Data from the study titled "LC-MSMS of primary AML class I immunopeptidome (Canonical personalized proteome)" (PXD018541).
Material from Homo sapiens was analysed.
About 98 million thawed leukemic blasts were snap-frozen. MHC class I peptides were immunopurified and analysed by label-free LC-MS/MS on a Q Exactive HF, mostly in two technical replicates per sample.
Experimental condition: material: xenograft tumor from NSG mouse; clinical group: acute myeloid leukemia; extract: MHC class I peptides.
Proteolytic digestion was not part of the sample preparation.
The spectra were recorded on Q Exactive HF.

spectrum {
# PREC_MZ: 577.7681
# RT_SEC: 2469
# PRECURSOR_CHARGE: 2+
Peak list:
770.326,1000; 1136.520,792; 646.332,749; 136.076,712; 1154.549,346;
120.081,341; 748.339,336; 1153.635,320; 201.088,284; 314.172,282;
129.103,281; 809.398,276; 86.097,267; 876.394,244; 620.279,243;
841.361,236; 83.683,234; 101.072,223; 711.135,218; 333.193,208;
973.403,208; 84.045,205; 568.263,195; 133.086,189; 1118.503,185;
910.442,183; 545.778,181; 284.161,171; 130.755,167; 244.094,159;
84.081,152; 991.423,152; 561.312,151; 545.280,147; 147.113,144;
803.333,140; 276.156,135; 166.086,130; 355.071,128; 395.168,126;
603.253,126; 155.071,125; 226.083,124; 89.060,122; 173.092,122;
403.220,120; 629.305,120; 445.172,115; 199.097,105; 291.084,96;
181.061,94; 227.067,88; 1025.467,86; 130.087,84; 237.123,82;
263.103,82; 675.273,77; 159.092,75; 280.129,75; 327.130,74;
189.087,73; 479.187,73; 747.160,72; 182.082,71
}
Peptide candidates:
- AELAPNASNHM - 90%
Chemical formula: C47H75N15O17S
Calculated monoisotopic mass: 1153.5186 Da
Mass error: +2.6 ppm
Intensity explained: 18%
Bond coverage: 3 of 10
Precursor neutral mass: 1153.522 Da
Stretches of unproven order: A1-E2, P5-M11
Annotated peaks: {"84.045": "immonium E-H2O", "86.097": "immonium L/I", "173.092": "a2+", "201.088": "b2+", "314.172": "b3+", "770.326": "y7+", "841.361": "y8+"}